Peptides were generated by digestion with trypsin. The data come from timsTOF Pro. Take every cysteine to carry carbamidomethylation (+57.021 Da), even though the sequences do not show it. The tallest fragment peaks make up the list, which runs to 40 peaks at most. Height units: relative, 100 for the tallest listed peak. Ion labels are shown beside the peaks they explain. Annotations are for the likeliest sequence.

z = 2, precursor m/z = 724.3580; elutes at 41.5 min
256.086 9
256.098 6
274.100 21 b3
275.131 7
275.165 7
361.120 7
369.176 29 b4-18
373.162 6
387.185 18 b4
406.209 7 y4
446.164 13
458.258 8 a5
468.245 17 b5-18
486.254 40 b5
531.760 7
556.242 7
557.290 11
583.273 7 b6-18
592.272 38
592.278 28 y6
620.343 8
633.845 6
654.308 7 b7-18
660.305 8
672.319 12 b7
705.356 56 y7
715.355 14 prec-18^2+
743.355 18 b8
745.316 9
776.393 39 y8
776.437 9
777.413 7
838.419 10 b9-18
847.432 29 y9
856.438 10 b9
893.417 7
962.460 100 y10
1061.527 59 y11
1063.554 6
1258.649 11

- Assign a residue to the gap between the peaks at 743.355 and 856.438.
  The step is 113.083; leucine or isoleucine (L/I) has residue mass 113.084 and matches it.

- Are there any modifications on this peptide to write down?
  Yes, this peptide has deamidation on Q11.

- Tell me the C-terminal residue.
  That is lysine (K).

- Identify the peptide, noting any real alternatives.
  GDTLVDAAIGQ[+0.9840]MGAK (high)

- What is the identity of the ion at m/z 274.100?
  The ion observed at m/z 274.100 is b3. It represents the first 3 residues (GDT), charge 1+.

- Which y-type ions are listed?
  y4, y6, y7, y8, y9, y10 and y11.

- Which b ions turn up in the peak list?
  b3, b4, b5, b7, b8 and b9.